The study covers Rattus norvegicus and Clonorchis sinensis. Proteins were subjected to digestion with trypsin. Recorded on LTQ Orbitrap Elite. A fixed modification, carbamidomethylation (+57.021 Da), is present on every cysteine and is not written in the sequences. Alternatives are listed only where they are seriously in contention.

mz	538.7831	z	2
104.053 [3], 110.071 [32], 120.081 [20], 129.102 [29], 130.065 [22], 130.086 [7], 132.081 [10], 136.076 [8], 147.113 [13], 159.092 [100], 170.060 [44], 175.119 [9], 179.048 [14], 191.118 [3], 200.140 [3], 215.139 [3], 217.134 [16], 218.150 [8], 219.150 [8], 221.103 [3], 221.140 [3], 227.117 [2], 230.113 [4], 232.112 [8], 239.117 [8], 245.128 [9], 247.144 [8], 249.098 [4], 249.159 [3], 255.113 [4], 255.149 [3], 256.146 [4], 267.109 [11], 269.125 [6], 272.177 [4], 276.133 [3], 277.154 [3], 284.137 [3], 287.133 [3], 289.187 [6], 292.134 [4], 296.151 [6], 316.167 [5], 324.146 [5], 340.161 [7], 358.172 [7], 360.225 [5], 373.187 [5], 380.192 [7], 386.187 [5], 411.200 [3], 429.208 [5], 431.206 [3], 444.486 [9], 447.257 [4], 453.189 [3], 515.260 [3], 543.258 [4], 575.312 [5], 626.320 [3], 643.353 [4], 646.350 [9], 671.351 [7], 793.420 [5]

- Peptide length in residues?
  Residue count: 11.

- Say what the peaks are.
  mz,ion
120.08,Imm-F
129.10,y1-H2O
130.09,y1-NH3
147.11,y1
159.09,Imm-W
200.14,y2-H2O
218.15,y2
230.11,internal ASA
256.15,a2
276.13,internal FAG
284.14,b2
287.13,internal AGAS
289.19,y3
316.17,internal PFA
360.23,y4
373.19,internal PFAG
431.21,b3
447.26,y5
575.31,y7
646.35,y8
793.42,y9

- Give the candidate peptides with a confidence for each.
  WPFAGASAAAK (confident, 99%)

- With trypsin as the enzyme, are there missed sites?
  Count: 0.